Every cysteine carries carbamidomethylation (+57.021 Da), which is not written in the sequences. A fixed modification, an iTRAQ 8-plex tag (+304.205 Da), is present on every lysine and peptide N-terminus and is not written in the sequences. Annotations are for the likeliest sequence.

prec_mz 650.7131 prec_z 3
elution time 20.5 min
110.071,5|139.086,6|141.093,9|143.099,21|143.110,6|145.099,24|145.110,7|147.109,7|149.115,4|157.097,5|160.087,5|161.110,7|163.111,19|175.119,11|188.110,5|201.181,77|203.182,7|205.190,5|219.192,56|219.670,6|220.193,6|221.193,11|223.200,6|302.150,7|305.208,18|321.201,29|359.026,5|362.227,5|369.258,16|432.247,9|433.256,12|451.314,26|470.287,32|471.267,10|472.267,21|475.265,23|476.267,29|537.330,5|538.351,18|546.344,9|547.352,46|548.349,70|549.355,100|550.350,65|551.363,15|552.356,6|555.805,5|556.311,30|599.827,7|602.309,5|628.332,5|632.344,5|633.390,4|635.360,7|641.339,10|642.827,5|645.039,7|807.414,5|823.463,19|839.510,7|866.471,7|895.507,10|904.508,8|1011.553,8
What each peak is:
m/z 451.314: y(1)+
m/z 538.351: y(2)+
m/z 839.510: y(5)+
m/z 1011.553: y(7)+
m/z 369.258: b(1)++
m/z 470.287: b(3)++
m/z 556.311: b(5)++
m/z 599.827: b(6)++
m/z 641.339: b(7)-H2O++
m/z 645.039: precursor-NH3+++
m/z 305.208: cleaved tag
Candidate: KSDGDSTLSK
Confidence: 0.99
Molecular formula: C62[13C]21H144N21[15N]3O28 | Cleavages seen: 6 of 9 | Species: Penaeus vannamei | Order not shown by the fragments: S2-D3, G4-D5, T7-L8

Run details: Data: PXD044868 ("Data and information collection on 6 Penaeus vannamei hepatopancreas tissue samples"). Origin (species): Penaeus vannamei. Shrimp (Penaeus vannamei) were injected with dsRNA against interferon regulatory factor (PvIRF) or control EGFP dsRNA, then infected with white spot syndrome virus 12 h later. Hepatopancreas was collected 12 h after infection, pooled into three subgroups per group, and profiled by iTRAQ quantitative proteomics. Sample conditions: material: hepatopancreas; treatment: white spot syndrome virus infection; time: 12 h post infection. Enzymatic digestion was performed using trypsin. The mass spectrometer was Q Exactive HF.